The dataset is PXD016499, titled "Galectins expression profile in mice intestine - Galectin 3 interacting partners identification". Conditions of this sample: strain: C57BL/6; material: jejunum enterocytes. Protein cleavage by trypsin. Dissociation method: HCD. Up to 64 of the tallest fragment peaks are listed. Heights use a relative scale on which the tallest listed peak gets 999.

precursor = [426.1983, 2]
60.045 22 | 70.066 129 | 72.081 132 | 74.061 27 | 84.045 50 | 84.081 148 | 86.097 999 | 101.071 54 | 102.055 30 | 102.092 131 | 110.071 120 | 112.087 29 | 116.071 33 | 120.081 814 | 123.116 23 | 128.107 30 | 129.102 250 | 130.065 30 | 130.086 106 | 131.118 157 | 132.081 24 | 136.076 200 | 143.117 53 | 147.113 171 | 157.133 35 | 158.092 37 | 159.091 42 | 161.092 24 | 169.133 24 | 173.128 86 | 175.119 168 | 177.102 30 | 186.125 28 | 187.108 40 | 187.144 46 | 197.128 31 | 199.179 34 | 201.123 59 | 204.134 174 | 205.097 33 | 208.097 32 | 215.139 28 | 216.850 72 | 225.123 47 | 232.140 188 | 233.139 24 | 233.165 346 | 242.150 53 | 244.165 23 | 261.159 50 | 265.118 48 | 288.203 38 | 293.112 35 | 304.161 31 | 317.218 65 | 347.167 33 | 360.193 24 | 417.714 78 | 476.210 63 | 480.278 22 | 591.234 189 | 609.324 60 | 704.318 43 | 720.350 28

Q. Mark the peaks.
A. {"86.097": "Imm-L/I", "120.081": "Imm-F", "233.165": "a2+", "591.234": "y5+", "232.140": "y2+", "175.119": "y1+", "476.210": "y4+", "84.045": "Imm-E-H2O", "261.159": "b2+", "704.318": "y6+", "158.092": "y1-NH3+", "347.167": "y3+", "102.055": "Imm-E", "112.087": "Imm-R-NH3"}

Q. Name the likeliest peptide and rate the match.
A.
  FLDEDGR (prob. 99%)

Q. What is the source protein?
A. Cytochrome P450 2S1 (Cyp2s1, Q9DBX6), residues 418 to 424.

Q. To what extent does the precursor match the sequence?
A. That is an error of -0.1 ppm, since the calculated m/z is 426.1983.

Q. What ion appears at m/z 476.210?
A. Ion: y4+. m/z: 476.210. Corresponds to the last 4 residues (EDGR), charge 1+.

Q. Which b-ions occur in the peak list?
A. b2.